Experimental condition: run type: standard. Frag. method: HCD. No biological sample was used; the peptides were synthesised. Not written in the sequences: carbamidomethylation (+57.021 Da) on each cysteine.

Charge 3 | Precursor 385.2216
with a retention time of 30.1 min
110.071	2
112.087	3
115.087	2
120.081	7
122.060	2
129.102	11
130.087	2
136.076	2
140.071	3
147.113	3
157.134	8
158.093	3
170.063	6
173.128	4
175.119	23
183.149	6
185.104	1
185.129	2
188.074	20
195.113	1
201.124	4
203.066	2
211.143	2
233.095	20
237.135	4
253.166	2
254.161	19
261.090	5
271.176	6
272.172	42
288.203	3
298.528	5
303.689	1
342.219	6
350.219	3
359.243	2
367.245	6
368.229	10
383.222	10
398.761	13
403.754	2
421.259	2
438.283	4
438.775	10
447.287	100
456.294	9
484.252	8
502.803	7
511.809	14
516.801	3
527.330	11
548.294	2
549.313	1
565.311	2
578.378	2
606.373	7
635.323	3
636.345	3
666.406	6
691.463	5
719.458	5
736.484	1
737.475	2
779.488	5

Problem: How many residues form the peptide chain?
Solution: It contains 10 residues.

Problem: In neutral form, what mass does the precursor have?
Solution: 1152.643 Da, found by subtracting 1.00728 from the m/z and multiplying the difference by 3.

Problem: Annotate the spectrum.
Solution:
y1 175.119
y2 288.203
y3 359.243
y4 456.294
y5 527.330
y6(2+) 342.219
y7(2+) 398.761
y8(2+) 447.287
y8(3+) 298.528
y9(2+) 511.809
b2 261.090
y1-NH3 158.093
y2-NH3 271.176
y4-H2O 438.283
y6-NH3 666.406
y7-NH3 779.488
y8-NH3(2+) 438.775
y9-H2O(2+) 502.803
a2 233.095
int(AL-CO) 157.134
int(PL-CO) 183.149
int(AL) 185.129
int(PL) 211.143
int(PLR) 367.245
int(PLRAPA) 606.373
immonium R-NH3 112.087

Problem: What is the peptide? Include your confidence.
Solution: MEPLRAPALR (99%)